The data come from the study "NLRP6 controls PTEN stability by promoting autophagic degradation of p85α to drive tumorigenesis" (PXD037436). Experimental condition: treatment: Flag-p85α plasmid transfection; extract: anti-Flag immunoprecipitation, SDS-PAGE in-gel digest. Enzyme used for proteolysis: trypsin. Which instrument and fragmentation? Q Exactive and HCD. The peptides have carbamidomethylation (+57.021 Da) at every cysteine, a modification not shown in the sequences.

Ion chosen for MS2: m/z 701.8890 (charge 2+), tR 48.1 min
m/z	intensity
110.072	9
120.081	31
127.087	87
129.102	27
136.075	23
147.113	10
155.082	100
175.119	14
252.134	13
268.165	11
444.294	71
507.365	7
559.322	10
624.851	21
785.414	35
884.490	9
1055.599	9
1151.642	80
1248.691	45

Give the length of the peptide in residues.
14 residues in total.

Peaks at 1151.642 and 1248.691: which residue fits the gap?
A residue mass of 97.053, that of proline (P), matches the observed gap of 97.049.

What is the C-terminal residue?
R = arginine.

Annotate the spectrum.
175.119 [y1], 444.294 [y4], 559.322 [y5], 785.414 [y7], 884.490 [y8], 1151.642 [y11], 1248.691 [y12], 624.851 [y12^2], 155.082 [b2], 252.134 [b3], 127.087 [a2], 268.165 [int PGI]

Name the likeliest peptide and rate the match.
#1 GPPPGIVPEN[+0.9840]GLVR 99%

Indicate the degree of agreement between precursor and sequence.
The calculated m/z comes out at 701.8881, for an error of +1.3 ppm.

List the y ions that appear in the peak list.
y1, y4, y5, y7, y8, y11 and y12.

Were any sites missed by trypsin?
No missed sites.

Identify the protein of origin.
Protein FAM193B (FAM193B, Q96PV7), residues 652 to 665.